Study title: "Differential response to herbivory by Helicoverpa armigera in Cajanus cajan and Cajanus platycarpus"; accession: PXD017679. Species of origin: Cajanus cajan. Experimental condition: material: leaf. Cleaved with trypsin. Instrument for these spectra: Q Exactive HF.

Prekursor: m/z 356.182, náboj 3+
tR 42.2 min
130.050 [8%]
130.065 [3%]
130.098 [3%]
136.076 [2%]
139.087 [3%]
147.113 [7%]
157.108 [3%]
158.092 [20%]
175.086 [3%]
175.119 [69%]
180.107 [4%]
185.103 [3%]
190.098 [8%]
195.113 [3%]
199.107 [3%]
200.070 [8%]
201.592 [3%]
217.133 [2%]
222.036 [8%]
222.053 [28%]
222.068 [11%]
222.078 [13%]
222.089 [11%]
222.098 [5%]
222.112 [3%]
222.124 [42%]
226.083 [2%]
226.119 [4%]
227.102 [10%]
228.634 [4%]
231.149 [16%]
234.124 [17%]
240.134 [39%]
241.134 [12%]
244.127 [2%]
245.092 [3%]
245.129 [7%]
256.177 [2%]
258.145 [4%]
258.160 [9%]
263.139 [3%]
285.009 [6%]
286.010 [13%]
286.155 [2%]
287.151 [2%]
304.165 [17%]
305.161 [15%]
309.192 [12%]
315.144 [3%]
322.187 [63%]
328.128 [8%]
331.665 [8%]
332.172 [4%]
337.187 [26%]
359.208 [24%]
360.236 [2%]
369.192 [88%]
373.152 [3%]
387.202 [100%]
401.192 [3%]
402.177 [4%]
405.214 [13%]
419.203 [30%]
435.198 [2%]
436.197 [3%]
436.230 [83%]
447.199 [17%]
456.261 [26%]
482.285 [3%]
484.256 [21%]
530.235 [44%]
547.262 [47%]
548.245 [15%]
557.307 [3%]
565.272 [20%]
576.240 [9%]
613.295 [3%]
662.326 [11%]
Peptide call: EKFPENFR, 0.99
Modifications: none
Elemental formula: C49H71N13O14
Monoisotopic mass: 1065.5243 Da
Explained intensity: 50%
Cleavages seen: 6 of 7
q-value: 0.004
Protein's organism: Cajanus cajan
Neutral mass: 1065.524 Da
Order taken from the database: E1-K2
Labelled peaks:
y1-18	157.108
y1-17	158.092
y1	175.119
internal PE-28	199.107
internal FP-28	217.133
internal PE	227.102
b2-18	240.134
internal FP	245.129
b2	258.145
y2-17	305.161
y2	322.187
y5(2+)	331.665
b3-18	387.202
b3	405.214
y3-17	419.203
y3	436.230
b4-18	484.256
y4-18	547.262
y4-17	548.245
y4	565.272
b5-18	613.295
y5	662.326